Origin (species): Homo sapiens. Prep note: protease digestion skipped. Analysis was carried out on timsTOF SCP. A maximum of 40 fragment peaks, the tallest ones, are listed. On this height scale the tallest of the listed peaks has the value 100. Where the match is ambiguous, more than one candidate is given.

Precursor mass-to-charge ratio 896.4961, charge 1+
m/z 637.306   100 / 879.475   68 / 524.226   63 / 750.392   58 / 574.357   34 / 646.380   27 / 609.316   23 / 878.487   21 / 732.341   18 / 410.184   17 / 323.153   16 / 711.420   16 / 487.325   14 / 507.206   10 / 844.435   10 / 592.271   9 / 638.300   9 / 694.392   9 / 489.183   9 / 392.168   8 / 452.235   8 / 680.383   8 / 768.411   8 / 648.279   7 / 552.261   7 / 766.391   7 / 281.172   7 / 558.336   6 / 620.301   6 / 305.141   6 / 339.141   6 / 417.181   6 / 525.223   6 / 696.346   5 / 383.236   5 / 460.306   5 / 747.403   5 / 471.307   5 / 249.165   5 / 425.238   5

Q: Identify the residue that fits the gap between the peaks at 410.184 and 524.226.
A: The interval measures 114.042 and matches asparagine (N), residue mass 114.043.

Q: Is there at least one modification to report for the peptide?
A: None.

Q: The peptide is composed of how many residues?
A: It contains 8 residues.

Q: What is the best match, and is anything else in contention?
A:
1) NAHSNILK (confident)

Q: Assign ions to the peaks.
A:
* 487.325 = y4
* 574.357 = y5
* 711.420 = y6
* 323.153 = b3
* 410.184 = b4
* 524.226 = b5
* 637.306 = b6
* 750.392 = b7
* 694.392 = y6-NH3
* 392.168 = b4-H2O
* 507.206 = b5-NH3
* 609.316 = a6
* 878.487 = p-H2O
* 879.475 = p-NH3
* 339.141 = internal HSN
* 452.235 = internal HSNI
* 525.223 = b5 iso1
* 638.300 = b6 iso1

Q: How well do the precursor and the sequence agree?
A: +1.4 ppm, based on a calculated m/z of 896.4948.

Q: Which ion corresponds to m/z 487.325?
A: The signal at m/z 487.325 is annotated y4: the last 4 residues (NILK), charge 1+.

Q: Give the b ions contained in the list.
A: b3, b4, b5, b6 and b7.

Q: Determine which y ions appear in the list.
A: y4, y5 and y6.